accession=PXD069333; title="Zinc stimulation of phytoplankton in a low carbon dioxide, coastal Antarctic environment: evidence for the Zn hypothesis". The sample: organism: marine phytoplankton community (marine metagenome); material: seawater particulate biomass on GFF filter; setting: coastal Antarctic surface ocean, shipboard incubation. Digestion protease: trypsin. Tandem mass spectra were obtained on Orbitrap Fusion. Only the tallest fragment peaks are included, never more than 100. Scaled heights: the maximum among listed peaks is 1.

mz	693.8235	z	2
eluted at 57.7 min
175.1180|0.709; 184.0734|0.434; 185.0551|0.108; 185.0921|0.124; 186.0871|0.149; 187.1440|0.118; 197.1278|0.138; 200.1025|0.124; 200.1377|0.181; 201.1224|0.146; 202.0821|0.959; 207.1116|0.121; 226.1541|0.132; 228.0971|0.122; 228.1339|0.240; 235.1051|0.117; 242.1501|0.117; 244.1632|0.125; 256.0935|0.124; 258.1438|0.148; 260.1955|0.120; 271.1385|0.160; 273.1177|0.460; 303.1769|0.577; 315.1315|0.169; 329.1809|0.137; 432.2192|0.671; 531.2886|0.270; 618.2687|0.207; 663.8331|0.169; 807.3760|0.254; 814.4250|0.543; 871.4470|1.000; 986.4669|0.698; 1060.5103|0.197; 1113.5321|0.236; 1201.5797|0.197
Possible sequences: {"SNAQDGPWVEQR": "99%"}
Mods: none; Precursor mass error: +0.0 ppm; Matched intensity: 67%; Bond coverage: 9 of 11; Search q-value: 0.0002
Peak assignments: 175.12 = y1 | 303.18 = y2 | 432.22 = y3 | 531.29 = y4 | 814.43 = y6 | 871.45 = y7 | 986.47 = y8 | 202.08 = b2 | 273.12 = b3 | 184.07 = b2-H2O | 185.06 = b2-NH3 | 256.09 = b3-NH3 | 186.09 = NA internal | 200.10 = AQ internal | 315.13 = AQD internal